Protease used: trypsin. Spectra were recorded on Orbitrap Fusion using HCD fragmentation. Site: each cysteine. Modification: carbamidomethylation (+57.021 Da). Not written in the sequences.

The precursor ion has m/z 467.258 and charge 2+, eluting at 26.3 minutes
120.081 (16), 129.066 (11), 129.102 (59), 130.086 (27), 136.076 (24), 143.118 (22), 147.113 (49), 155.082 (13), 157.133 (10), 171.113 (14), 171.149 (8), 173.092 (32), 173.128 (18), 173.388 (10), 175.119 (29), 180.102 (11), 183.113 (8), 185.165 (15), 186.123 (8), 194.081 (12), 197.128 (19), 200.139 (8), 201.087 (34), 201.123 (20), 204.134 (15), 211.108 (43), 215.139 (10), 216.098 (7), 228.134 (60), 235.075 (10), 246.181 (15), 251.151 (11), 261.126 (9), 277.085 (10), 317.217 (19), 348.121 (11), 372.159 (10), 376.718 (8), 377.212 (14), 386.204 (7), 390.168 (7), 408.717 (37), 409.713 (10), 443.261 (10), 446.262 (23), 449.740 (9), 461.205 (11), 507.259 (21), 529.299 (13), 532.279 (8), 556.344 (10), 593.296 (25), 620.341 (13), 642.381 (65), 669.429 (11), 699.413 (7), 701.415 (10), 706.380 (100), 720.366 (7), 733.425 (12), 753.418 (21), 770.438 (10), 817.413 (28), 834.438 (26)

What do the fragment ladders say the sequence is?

The precursor ion at m/z 467.258 carries charge 2+, so its neutral mass is 932.501 Da.

y ladder from the C-terminus, baseline water + proton = 19.018:
y1 147.113: +128.095 = K
y2 246.181: +99.068 = V
y3 317.217: +71.036 = A
y4 446.262: +129.045 = E
y5 593.296: +147.034 = M(+15.99)
y6 706.380: +113.084 = L/I
y7 834.438: +128.058 = Q
Difference between MH+ and the last y ion: 99.07 = V

The match is VQLM(ox)EAVK (calculated mass 932.500 Da). Telling L from I takes more than these masses.

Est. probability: 99%
Explained peaks: y1-H2O (129.102), y1-NH3 (130.086), y1 (147.113), a2 (200.139), b2-NH3 (211.108), b2 (228.134), y2 (246.181), y3 (317.217), internal-M(ox)EA (348.121), internal-LM(ox)E-H2O (372.159), internal-LM(ox)E (390.168), y7-H2O++ (408.717), y4 (446.262), internal-LM(ox)EA (461.205), y5-CH4SO (529.299), y5 (593.296), y6-CH4SO (642.381), y6 (706.380), y7-CH4SO (770.438), y7-NH3 (817.413), y7 (834.438)